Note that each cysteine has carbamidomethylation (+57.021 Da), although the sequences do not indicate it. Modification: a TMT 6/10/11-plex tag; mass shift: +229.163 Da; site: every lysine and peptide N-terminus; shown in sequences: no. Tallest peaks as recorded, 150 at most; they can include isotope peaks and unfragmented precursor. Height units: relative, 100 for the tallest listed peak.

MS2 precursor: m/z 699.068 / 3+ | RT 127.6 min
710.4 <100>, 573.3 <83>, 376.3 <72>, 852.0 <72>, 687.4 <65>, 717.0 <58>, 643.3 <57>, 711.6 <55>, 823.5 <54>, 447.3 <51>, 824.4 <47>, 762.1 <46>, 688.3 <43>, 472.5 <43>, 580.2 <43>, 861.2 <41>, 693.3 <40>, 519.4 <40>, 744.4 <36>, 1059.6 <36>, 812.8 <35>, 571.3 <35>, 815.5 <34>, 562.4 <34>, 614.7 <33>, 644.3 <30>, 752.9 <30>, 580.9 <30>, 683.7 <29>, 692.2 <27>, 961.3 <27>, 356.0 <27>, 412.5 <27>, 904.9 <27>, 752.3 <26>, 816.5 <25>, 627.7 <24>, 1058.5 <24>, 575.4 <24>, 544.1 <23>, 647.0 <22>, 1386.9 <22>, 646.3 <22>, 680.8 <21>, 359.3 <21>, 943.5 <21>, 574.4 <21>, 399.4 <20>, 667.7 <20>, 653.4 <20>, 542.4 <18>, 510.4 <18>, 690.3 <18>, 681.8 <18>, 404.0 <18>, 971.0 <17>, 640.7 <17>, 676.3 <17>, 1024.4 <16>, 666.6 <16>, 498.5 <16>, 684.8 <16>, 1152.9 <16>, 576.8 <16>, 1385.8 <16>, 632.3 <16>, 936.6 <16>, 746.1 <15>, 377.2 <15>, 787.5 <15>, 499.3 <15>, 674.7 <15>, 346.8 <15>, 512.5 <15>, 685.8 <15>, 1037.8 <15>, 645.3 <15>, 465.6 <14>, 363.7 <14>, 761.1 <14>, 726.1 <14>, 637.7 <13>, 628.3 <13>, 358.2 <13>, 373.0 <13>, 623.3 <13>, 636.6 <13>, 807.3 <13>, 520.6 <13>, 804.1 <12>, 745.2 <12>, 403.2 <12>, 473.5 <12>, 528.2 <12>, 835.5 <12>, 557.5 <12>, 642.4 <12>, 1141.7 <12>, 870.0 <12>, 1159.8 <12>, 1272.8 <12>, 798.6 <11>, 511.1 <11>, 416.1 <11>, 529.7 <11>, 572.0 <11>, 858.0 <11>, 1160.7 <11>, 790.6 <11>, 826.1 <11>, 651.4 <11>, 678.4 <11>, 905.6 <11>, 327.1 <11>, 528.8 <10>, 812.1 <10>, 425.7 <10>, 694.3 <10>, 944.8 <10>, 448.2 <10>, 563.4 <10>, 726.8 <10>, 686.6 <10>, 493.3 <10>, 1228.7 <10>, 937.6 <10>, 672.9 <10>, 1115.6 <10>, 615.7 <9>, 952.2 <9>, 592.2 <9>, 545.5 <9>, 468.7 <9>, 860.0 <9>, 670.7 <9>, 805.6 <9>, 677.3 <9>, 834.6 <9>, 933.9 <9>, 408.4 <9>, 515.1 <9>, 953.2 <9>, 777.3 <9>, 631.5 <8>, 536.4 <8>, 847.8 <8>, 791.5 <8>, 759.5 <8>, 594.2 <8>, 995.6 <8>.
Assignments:
y3 +AIR: 359.3
y5 +TL: 573.3
y6 +H: 710.4
y7 +L: 823.5
y8 +L: 936.6
y9(2+) +T: 519.4
y10(2+) +D: 576.8
y12(2+) +AQ: 676.3
b1 +Q: 358.2
b3 +WV: 643.3
b4 +T: 744.4
b5 +A: 815.5
b6 +Q: 943.5
b7 +D: 1058.5
b10 +TLL: 1385.8
b11(2+) +H: 762.1
b12(2+) +T: 812.8
b8-H2O(2+): 571.3
b11-H2O(2+): 752.9
y4 or b6(2+): 472.5
b8(2+) or y15(3+): 580.2
y5 13C: 574.4
b3 13C: 644.3
y6 13C: 711.6
b4 13C: 745.2
y8 13C: 937.6
Peptide matches:
* QWVTAQDTLLHTLAIR 99%
Molecular formula: C92[13C]4H156N25[15N]O26 | Cleavages seen: 12 of 15 | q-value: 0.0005 | Measured neutral mass: 2094.182 Da | Cleavage: one end was not made by the enzyme | Order taken from the database: W2-V3, A14-R16

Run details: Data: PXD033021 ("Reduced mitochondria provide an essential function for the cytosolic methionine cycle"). The sample material stems from Paratrimastix pyriformis. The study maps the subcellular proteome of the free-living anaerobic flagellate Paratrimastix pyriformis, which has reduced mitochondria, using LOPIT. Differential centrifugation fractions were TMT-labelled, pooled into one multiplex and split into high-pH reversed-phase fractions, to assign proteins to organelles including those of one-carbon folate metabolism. Conditions of this sample: material: cells; tmt channels: differential centrifugation subcellular fractions (LOPIT). Cleavage enzyme: trypsin. Instrument and fragmentation method: Orbitrap Fusion, CID. The fragment scans are low resolution (about ±0.5 m/z).